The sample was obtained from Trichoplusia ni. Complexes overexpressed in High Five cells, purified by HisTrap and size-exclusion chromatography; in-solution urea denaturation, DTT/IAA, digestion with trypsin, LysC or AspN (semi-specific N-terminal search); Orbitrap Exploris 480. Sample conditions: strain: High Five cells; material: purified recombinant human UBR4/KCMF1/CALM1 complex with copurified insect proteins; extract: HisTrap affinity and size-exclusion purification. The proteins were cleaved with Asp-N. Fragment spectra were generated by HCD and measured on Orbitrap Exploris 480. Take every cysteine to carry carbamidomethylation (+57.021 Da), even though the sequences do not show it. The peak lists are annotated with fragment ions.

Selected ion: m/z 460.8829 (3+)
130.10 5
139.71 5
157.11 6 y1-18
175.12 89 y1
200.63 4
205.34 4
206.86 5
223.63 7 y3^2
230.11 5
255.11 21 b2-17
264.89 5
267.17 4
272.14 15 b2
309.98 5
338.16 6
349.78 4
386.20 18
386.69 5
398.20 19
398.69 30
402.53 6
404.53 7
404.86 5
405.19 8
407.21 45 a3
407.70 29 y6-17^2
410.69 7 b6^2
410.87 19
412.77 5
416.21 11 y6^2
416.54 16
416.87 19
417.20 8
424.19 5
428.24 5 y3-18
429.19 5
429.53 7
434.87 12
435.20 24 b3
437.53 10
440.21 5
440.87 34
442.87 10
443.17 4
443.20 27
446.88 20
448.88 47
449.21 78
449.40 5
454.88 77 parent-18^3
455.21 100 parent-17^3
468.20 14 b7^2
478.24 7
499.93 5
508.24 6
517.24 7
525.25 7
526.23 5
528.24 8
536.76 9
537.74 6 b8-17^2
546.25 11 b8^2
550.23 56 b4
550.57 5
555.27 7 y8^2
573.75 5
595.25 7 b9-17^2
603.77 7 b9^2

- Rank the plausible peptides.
  #1 DRYDNRDRDR - 99%